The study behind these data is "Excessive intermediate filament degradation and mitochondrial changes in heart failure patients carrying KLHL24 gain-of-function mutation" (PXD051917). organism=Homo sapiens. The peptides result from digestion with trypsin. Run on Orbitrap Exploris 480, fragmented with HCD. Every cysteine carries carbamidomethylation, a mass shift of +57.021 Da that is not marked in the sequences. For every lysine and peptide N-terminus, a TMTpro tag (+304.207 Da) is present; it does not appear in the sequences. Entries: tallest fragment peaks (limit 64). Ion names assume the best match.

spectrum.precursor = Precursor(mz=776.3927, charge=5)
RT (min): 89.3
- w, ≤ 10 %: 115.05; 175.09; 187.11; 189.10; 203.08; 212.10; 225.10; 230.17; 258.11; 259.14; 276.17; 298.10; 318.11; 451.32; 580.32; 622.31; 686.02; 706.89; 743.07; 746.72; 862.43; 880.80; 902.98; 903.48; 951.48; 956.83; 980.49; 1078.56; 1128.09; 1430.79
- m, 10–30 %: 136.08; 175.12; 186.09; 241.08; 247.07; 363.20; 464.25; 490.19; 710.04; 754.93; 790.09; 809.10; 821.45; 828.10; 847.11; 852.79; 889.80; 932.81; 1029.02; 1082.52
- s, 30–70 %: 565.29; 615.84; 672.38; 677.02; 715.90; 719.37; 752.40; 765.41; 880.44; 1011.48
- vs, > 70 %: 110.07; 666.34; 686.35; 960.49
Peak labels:
| m/z | ion |
|---|---|
| 175.12 | y1 |
| 276.17 | y2 |
| 363.20 | y3 |
| 464.25 | y4 |
| 565.29 | y5 |
| 666.34 | y6 |
| 765.41 | y7 |
| 880.44 | y8 |
| 1011.48 | y9 |
| 1082.52 | y10 |
| 580.32 | b8++ |
| 615.84 | b9++ |
| 672.38 | b10++ |
| 1430.79 | b11 |
| 715.90 | b11++ |
| 821.45 | b13++ |
| 902.98 | b14++ |
| 960.49 | b15++ |
| 1029.02 | b16++ |
| 686.35 | b16+++ |
| 1078.56 | b17++ |
| 719.37 | b17+++ |
| 1128.09 | b18++ |
| 752.40 | b18+++ |
| 790.09 | b19+++ |
| 809.10 | b20+++ |
| 828.10 | b21+++ |
| 847.11 | b22+++ |
| 889.80 | b23+++ |
| 932.81 | b24+++ |
| 259.14 | y2-NH3 |
| 862.43 | y8-H2O |
| 706.89 | b11-H2O++ |
| 115.05 | int(GG) |
| 175.09 | int(AM-CO) |
| 186.09 | int(GQ) |
| 203.08 | int(AM) |
| 212.10 | int(PN) |
| 247.07 | int(MD) |
| 258.11 | int(QE) |
| 318.11 | int(AMD) |
| 490.19 | int(PNYD) |
| 110.07 | imm H |
| 136.08 | imm Y |
| 903.48 | b14++ M+1 |
Candidate: TERPVNSAALSPNYDHVVLGGGQEAMDVTTTSTR - 0.99
Modified residues: only the fixed ones; Chemical formula: C157[13C]7H266N46[15N]2O58S; Calculated monoisotopic mass: 3876.9237 Da; Matched intensity: 86%; Cleavages seen: 25 of 33; Taxon: Homo sapiens; Order not shown by the fragments: T1-A8, P12-N13